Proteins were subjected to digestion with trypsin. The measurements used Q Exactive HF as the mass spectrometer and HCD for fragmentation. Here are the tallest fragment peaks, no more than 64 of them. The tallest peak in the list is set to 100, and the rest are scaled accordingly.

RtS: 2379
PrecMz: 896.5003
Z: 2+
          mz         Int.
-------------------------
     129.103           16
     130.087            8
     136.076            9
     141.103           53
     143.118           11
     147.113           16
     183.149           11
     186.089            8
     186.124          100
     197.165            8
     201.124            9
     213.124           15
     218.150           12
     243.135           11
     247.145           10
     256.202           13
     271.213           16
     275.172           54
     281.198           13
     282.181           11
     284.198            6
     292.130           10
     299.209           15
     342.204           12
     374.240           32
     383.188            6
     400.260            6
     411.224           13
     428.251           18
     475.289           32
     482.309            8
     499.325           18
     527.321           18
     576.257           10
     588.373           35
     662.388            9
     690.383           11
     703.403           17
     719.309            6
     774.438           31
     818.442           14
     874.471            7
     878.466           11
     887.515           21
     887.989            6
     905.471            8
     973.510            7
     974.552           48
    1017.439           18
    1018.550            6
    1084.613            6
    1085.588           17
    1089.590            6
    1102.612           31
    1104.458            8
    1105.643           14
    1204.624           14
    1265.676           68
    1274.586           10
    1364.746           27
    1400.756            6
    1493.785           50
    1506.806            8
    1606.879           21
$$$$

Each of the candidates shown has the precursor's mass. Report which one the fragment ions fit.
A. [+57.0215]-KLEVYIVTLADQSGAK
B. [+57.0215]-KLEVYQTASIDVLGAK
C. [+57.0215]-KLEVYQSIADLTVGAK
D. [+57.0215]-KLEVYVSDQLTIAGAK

Best fit: C

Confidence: 90%
Fragment ions:
y1+	147.11
y2+	218.15
y3+	275.17
y4+	374.24
y5+	475.29
y6+	588.37
y7+	703.40
y8+	774.44
y9+	887.52
y10+	974.55
y11+	1102.61
y12+	1265.68
y13+	1364.75
y14+	1493.79
y15+	1606.88
b1+	186.12
b2+	299.21
b3+	428.25
b4+	527.32
b5+	690.38
b6+	818.44
b7+	905.47
b8+	1018.55
b9+	1089.59
b10+	1204.62
y1-H2O+	129.10
y1-NH3+	130.09
y2-NH3+	201.12
y11-NH3+	1085.59
b2-H2O+	281.20
b2-NH3+	282.18
b3-NH3+	411.22
b12-H2O+	1400.76
a2+	271.21
a3+	400.26
a4+	499.33
a5+	662.39
precursor-NH3++	887.99
int. LE	243.14
int. YQ	292.13
int. LEV	342.20
immonium Y	136.08